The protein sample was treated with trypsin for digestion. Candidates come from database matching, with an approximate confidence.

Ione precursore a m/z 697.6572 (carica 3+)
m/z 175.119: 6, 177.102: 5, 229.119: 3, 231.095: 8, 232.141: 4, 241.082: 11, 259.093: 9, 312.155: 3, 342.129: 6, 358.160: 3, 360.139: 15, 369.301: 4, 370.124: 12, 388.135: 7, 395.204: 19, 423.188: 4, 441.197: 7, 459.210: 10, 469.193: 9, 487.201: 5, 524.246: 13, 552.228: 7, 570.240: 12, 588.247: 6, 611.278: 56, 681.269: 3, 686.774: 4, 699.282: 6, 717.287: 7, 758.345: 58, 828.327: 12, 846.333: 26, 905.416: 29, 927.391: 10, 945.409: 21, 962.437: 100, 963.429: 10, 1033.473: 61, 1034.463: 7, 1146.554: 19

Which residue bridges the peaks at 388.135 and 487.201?
A gap of 99.066 fits valine (V), residue mass 99.068.

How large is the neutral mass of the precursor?
It comes to 2089.950 Da, via (m/z − 1.00728) × 3.

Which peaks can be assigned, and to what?
175.119 -> y1 +R, 232.141 -> y2 +G, 395.204 -> y3 +Y, 524.246 -> y4 +E, 611.278 -> y5 +S, 758.345 -> y6 +F, 905.416 -> y7 +F, 962.437 -> y8 +G, 1033.473 -> y9 +A, 1146.554 -> y10 +L, 259.093 -> b2 +EE, 388.135 -> b3 +E, 487.201 -> b4 +V, 588.247 -> b5 +T, 717.287 -> b6 +E, 846.333 -> b7 +E, 945.409 -> b8 +V, 241.082 -> b2-H2O, 370.124 -> b3-H2O, 469.193 -> b4-H2O, 570.240 -> b5-H2O, 699.282 -> b6-H2O, 828.327 -> b7-H2O, 927.391 -> b8-H2O, 231.095 -> a2, 360.139 -> a3, 459.210 -> a4, 229.119 -> int EV, 358.160 -> int EEV

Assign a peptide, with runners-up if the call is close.
EEEVTEEVLAGFFSEYGR - firm, 99%